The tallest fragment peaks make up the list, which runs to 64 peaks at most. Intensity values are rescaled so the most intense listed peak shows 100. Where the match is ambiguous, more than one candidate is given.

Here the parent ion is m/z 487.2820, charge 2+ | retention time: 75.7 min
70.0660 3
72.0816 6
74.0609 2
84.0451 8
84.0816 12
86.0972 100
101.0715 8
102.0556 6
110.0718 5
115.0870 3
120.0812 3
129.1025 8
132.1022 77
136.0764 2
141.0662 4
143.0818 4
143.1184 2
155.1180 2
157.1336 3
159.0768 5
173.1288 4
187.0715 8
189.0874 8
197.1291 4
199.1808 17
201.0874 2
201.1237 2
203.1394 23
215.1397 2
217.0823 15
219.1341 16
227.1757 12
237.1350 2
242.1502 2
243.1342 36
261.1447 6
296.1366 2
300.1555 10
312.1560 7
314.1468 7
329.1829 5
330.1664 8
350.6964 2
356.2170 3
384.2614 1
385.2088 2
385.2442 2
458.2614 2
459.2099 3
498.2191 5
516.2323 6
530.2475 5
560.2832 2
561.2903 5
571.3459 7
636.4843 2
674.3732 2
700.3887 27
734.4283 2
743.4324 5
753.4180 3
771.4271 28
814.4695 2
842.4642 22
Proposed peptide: TVEELKAAL
Estimated probability: 0.80
Other candidates: SLEEKIAAL 0.15
Measured neutral mass: 972.549 Da
Fragment ions (first sequence): immonium V 72.0816, a1 74.0609, immonium E-18 84.0451, immonium K-17 84.0816, immonium L/I 86.0972, immonium E 102.0556, int. AA-28 115.0870, y1 132.1022, int. AA 143.0818, a2 173.1288, b2 201.1237, y2 203.1394, int. EL-28 215.1397, int. EL 243.1342, b3-18 312.1560, b3 330.1664, b6^2 350.6964, y4-18 384.2614, y4-17 385.2442, b4 459.2099, b6 700.3887, a7 743.4324, b7-18 753.4180, b7 771.4271, a8 814.4695, b8 842.4642

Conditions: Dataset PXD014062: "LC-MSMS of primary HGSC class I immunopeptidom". The sample under study is from Homo sapiens. Conditions of this sample: material: ovarian tumor tissue; clinical group: high-grade serous ovarian carcinoma; extract: MHC class I immunoprecipitated peptides (W6/32). The peptides were analyzed without enzymatic digestion. Mass spectrometer: Q Exactive HF.